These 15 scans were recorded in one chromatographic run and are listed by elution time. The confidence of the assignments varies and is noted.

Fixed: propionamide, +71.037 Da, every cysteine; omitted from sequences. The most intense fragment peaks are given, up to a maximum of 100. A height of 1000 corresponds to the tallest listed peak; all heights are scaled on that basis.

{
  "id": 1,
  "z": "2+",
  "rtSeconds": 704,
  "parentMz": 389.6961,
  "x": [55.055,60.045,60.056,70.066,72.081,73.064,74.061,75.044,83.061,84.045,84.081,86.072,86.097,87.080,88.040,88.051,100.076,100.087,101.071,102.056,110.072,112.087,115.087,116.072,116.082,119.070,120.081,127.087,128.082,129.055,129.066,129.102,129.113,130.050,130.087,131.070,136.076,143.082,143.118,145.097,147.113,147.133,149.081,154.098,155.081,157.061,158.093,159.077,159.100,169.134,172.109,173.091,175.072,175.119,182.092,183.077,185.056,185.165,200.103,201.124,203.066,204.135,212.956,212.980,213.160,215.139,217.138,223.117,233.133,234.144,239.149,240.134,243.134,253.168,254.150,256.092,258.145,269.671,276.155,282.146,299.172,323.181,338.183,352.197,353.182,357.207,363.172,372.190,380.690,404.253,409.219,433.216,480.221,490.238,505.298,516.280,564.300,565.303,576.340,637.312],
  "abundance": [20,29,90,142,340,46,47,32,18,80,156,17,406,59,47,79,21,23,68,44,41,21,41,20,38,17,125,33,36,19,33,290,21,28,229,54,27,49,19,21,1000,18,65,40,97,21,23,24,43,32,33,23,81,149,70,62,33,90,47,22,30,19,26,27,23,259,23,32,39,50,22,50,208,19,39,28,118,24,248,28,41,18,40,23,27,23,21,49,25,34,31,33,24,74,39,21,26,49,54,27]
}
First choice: unassigned
Observed mass: 777.378 Da

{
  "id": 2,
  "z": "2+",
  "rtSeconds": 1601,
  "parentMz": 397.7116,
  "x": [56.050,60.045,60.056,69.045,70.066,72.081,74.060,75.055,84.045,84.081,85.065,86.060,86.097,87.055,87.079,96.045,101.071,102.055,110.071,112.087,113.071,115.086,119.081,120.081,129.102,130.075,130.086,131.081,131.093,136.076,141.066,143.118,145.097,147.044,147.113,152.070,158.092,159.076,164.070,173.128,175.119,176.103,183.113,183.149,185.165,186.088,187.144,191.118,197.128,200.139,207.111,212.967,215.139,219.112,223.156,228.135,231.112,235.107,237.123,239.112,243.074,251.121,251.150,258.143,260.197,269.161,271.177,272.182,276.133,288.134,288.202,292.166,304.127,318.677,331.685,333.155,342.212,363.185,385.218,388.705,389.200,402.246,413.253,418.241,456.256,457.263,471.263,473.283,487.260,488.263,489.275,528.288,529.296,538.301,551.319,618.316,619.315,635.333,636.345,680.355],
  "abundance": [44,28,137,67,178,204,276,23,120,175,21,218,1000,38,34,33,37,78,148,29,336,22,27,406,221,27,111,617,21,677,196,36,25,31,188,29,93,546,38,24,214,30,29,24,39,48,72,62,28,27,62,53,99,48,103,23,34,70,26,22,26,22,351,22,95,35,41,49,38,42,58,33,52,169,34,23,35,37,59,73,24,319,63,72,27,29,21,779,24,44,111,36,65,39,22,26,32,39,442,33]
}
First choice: unassigned
Observed mass: 793.409 Da

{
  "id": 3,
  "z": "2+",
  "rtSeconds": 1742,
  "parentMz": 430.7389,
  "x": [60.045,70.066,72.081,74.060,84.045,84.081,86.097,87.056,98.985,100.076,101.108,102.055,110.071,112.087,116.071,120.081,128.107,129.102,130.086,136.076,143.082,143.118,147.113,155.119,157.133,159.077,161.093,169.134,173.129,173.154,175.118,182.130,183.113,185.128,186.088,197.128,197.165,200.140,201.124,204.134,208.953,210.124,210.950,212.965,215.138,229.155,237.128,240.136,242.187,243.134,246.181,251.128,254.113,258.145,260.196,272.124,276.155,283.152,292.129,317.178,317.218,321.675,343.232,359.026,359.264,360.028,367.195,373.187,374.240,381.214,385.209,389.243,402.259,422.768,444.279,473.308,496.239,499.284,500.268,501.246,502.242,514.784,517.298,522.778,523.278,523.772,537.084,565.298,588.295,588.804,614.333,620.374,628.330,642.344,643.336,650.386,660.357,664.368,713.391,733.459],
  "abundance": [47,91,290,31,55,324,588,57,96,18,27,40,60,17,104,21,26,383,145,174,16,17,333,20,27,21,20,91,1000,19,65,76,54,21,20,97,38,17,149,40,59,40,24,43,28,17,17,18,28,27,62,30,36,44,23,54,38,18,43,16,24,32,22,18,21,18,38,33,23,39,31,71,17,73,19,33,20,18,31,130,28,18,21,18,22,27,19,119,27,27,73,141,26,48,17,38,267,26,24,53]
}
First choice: no peptide assigned
Observed mass: 859.463 Da

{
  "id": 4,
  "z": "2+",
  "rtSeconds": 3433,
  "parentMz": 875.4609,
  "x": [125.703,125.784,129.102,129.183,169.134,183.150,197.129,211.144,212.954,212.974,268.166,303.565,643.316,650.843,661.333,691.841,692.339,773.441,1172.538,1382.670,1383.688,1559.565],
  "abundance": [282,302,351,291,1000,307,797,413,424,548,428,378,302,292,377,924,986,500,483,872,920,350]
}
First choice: no confident match
Observed mass: 1748.907 Da

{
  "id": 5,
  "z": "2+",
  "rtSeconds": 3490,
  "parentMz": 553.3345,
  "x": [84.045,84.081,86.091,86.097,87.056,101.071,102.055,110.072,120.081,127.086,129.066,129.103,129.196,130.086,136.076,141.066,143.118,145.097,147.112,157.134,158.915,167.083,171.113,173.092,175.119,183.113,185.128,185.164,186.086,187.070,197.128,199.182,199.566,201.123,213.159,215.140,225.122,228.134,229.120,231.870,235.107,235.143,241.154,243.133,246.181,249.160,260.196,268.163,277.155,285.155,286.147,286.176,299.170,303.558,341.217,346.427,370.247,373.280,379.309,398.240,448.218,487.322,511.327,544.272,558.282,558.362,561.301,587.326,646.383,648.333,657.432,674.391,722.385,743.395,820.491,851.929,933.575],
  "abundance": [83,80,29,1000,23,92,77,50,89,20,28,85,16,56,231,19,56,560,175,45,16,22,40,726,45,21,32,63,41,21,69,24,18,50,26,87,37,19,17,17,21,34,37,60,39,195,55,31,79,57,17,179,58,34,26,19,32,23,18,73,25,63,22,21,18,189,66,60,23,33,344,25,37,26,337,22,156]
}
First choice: not identified
Observed mass: 1104.654 Da

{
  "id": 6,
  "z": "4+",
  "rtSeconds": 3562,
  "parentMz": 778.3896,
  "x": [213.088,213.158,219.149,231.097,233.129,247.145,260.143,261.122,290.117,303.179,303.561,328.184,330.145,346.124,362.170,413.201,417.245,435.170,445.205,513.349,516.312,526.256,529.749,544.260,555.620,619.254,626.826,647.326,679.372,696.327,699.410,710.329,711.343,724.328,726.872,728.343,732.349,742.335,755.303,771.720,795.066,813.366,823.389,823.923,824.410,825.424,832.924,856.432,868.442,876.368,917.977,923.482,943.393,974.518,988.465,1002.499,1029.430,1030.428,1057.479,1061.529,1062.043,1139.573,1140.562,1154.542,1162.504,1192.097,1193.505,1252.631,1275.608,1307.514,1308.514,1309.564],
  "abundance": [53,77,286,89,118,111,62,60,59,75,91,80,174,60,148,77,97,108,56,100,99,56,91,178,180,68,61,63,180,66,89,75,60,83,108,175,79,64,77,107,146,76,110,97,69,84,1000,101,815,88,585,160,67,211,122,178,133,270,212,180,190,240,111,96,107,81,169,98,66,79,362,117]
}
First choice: not identified
Observed mass: 3109.529 Da

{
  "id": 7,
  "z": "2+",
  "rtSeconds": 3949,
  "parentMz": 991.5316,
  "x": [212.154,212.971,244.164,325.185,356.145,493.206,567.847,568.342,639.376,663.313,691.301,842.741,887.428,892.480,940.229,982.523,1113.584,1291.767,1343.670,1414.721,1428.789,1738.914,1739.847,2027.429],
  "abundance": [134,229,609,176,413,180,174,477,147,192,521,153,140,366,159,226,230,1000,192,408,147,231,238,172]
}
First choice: unidentified
Observed mass: 1981.049 Da

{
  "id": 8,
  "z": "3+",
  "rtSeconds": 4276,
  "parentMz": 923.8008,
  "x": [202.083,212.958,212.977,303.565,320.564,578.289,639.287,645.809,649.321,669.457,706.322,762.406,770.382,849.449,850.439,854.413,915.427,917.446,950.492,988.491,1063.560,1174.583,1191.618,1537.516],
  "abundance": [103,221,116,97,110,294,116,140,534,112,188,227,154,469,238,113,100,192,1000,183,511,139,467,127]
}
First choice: no peptide assigned
Observed mass: 2768.381 Da
Seems to contain ions of: FAAEHTIFASNTSSLQITSLANSTTR (3+), giving y5 578.289, y7 762.406, b7 770.382, b8 917.446, y9 950.492, b9 988.491

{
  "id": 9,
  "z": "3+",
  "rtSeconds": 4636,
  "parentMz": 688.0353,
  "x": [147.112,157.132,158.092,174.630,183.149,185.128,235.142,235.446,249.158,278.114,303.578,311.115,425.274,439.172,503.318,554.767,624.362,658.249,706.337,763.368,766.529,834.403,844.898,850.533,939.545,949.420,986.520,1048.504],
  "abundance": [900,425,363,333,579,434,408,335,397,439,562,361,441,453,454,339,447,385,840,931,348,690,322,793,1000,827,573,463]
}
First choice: no reliable match
Observed mass: 2061.084 Da

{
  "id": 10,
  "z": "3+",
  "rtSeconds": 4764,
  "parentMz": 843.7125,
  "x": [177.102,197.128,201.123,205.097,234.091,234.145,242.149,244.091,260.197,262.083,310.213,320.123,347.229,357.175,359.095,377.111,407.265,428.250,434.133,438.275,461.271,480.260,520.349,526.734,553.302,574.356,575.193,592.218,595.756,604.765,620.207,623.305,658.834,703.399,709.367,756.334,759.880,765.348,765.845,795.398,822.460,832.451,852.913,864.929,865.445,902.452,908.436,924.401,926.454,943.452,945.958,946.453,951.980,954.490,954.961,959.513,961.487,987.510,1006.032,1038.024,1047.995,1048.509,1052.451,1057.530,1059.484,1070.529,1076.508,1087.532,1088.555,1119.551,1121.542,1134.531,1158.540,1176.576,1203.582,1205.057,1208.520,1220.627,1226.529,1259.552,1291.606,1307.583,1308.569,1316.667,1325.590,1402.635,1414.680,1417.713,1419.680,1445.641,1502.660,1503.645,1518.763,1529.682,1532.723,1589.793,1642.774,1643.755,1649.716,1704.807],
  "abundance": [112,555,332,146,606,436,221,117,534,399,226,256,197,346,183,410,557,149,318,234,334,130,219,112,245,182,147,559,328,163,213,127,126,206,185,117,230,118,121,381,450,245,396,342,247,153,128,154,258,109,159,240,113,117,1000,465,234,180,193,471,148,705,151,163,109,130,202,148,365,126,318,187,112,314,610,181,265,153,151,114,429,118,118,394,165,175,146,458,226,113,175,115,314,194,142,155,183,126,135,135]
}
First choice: none found
Observed mass: 2528.116 Da
Seems to contain ions of: CSDGWGFDATTLDEHGNMLFLK (3+), giving y2 260.197, b3 377.111, y3 407.265, b4 434.133, y4 520.349, y7 822.460, y8 959.513, y9 1088.555, y10 1203.582, y11 1316.667, y12 1417.713, y13 1518.763, y14 1589.793

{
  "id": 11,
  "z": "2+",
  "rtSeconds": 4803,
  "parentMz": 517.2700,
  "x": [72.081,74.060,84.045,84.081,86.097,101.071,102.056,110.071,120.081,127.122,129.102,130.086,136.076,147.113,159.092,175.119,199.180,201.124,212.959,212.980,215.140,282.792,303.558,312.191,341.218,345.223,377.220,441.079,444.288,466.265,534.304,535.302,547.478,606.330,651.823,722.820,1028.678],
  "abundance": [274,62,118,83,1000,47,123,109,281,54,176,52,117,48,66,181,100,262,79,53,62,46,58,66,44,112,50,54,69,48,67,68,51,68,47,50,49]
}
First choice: no peptide assigned
Observed mass: 1032.525 Da

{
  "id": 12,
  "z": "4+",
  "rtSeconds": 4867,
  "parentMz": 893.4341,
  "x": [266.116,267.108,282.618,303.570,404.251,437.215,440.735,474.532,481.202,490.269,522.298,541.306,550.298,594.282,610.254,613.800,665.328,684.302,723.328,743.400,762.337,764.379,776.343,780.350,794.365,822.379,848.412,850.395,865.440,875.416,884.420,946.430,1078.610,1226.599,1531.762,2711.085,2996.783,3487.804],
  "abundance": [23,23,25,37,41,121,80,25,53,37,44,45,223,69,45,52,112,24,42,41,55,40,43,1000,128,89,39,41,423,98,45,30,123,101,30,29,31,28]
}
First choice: not identified
Observed mass: 3569.707 Da

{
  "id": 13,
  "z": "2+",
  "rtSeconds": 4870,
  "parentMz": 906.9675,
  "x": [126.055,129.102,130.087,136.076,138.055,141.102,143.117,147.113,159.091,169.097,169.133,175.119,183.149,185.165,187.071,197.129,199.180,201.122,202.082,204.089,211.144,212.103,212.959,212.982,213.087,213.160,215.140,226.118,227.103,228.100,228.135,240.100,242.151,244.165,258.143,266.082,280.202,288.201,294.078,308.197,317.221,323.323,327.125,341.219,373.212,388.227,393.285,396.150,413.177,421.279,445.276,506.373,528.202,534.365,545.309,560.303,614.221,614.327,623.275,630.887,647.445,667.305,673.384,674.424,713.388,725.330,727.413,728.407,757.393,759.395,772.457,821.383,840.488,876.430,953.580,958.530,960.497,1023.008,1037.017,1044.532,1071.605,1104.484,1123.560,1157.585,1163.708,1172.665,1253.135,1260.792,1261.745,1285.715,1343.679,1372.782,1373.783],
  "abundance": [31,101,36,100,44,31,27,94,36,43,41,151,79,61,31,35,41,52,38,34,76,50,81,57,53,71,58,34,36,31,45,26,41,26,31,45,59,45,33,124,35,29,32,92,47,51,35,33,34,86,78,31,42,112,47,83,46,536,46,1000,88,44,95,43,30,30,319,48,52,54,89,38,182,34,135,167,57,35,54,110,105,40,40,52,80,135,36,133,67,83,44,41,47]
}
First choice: not identified
Observed mass: 1811.920 Da

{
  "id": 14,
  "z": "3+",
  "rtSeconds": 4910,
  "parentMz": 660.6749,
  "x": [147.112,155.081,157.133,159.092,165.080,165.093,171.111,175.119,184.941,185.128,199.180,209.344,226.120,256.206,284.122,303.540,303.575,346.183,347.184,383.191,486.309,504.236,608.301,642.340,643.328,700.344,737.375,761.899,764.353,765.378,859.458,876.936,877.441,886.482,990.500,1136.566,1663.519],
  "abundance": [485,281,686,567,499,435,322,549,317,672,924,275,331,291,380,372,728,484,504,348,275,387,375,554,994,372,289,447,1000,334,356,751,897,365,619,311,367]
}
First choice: IAEFFPDAVLIM[Oxidation]LDNQK
P(correct): 0.90
Chemical formula: C91H142N20O27S
Calculated monoisotopic mass: 1979.0074 Da
Precursor mass error: -2.3 ppm
Share of listed intensity explained: 32%
Protein match: ER membrane protein complex subunit 9 (EMC9, E1BF12)
Observed mass: 1979.003 Da
Assignments:
ion	m/z
y1	147.112
a2	157.133
b2	185.128
int. PDA	284.122
int. PDAV	383.191
y4	504.236
b5	608.301
y6	764.353
y7	877.441
b9	990.500

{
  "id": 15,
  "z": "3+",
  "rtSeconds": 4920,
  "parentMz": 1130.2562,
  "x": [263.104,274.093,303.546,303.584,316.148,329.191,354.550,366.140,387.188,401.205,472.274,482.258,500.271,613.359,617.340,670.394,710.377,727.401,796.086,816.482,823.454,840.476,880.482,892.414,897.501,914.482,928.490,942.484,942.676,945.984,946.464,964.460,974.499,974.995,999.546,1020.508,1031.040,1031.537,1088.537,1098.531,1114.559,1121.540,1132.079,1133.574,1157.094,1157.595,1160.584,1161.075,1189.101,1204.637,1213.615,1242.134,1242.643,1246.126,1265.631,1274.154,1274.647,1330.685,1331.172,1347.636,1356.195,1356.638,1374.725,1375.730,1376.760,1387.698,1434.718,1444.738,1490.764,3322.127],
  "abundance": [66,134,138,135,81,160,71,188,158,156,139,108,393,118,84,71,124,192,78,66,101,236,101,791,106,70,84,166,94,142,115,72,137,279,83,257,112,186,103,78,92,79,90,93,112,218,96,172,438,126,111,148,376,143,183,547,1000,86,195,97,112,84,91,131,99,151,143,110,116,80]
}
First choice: not identified
Observed mass: 3387.747 Da
Seems to contain ions of: AITDVINIGIGGSDLGPLM[Oxidation]VTEALKPYSSEGPR (3+), giving y3 329.191, b4 401.205, b5 500.271, b6 613.359, b7 727.401, y8 892.414, b9 897.501, y9 1020.508, y11 1204.637, y13 1434.718

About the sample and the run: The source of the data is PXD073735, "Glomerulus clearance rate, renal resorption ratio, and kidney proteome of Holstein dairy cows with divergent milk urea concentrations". The sample comes from Bos taurus. Sample conditions: strain: German Holstein; material: kidney cortex and medulla; medium: total mixed ration, 15% crude protein. The protease used was trypsin. What were the spectra measured on? Q Exactive HF.